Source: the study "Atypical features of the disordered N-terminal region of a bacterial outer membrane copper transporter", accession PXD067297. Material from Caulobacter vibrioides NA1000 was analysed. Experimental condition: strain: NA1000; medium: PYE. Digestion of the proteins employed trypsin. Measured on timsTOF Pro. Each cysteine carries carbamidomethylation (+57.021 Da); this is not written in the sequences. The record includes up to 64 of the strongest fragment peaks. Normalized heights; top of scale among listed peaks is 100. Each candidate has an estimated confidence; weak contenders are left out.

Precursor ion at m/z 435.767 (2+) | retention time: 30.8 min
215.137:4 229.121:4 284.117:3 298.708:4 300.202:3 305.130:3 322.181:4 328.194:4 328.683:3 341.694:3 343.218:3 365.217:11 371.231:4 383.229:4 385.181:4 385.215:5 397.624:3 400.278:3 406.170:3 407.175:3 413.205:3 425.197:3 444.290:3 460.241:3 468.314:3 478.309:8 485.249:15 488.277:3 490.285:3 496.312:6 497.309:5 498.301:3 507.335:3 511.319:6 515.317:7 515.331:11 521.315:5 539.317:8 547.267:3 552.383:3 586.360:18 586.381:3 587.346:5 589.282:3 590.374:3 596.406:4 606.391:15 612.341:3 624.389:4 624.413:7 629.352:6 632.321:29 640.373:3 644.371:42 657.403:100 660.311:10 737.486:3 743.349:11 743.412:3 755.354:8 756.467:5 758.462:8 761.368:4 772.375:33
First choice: RGAAIQVR, probability 25%
Precursor neutral mass: 869.519 Da
Marked peaks: 385.22 = y3-NH3+, 498.30 = y4-NH3+, 515.33 = y4+, 586.36 = y5+, 640.37 = y6-NH3+, 657.40 = y6+